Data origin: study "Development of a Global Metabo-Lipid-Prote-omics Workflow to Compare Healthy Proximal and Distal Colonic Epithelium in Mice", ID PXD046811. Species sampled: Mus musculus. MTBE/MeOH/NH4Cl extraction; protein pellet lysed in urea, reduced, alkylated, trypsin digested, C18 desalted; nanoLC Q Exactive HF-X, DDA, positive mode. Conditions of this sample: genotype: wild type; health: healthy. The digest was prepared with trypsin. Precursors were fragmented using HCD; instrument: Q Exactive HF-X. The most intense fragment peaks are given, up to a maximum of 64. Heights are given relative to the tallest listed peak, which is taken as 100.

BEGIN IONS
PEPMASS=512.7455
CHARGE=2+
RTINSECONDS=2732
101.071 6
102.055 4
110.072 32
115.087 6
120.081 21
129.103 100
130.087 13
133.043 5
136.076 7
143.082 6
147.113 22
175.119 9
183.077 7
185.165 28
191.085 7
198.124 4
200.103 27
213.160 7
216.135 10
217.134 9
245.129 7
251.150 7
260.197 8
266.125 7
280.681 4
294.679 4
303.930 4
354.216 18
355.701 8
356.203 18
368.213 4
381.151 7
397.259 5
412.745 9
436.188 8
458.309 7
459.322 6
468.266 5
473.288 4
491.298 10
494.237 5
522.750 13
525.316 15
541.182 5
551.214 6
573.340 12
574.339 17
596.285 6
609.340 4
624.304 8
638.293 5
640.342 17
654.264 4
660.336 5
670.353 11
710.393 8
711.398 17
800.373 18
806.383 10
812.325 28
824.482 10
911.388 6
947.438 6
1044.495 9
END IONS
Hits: {"IVGGFN(deam)C(cam)EK": "99%"}
Mods: deamidation on N6 and carbamidomethylation on C7; Formula: C44H69N11O15S; Monoisotopic mass: 1023.4695 Da; Share of listed intensity explained: 34%; Bonds covered: 5 of 8; Measured neutral mass: 1023.476 Da
Fragment ions:
147.113	y1
436.188	y3
551.214	y4
812.325	y7
911.388	y8
213.160	b2
129.103	y1-H2O
130.087	y1-NH3
185.165	a2
102.055	imm. E
120.081	imm. F
133.043	imm. C(cam)